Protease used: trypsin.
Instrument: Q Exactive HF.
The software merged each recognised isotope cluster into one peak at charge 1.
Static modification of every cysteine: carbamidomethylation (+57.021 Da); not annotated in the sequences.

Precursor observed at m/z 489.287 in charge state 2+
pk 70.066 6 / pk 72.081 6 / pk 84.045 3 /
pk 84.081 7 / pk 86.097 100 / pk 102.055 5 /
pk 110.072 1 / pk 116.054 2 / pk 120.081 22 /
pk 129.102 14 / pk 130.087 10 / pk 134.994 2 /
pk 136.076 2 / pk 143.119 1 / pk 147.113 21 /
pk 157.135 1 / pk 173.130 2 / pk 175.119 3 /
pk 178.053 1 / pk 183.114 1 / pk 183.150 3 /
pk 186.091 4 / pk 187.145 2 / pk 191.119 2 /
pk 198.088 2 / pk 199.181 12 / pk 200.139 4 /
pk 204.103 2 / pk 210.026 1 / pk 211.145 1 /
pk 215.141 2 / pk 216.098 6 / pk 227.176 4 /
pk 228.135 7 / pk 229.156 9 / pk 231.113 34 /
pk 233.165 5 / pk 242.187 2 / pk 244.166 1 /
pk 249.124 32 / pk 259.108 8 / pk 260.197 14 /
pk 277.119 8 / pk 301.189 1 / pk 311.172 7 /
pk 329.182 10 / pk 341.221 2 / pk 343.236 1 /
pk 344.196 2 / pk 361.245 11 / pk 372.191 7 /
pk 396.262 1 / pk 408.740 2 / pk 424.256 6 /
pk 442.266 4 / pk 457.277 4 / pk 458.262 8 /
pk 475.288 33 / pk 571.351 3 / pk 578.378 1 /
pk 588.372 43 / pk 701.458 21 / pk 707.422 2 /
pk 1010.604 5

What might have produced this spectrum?
  EFLLNTLK	confident

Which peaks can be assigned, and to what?
E-H2O immonium 84.045, K-NH3 immonium 84.081, L/I immonium 86.097, a1 102.055, F immonium 120.081, y1-H2O 129.102, y1-NH3 130.087, y1 147.113, TL-CO internal 187.145, NT-H2O internal 198.088, LL-CO internal 199.181, LN-CO internal 200.139, TL internal 215.141, NT internal 216.098, LL internal 227.176, LN internal 228.135, y2-H2O 242.187, a2 249.124, b2-H2O 259.108, y2 260.197, b2 277.119, LNT-H2O internal 311.172, LNT internal 329.182, LLN internal 341.221, y3-H2O 343.236, y3 361.245, b3-H2O 372.191, LLNT internal 442.266, y4-H2O 457.277, y4-NH3 458.262, y4 475.288, y5-NH3 571.351, y5 588.372, y6 701.458

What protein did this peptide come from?
Endoplasmic reticulum transmembrane helix translocase (SPF1, P39986, Saccharomyces cerevisiae), residues 798 to 805.

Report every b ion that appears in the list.
b2.

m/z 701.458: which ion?
Ion y6 is the peak at m/z 701.458: the last 6 residues (LLNTLK), charge 1+.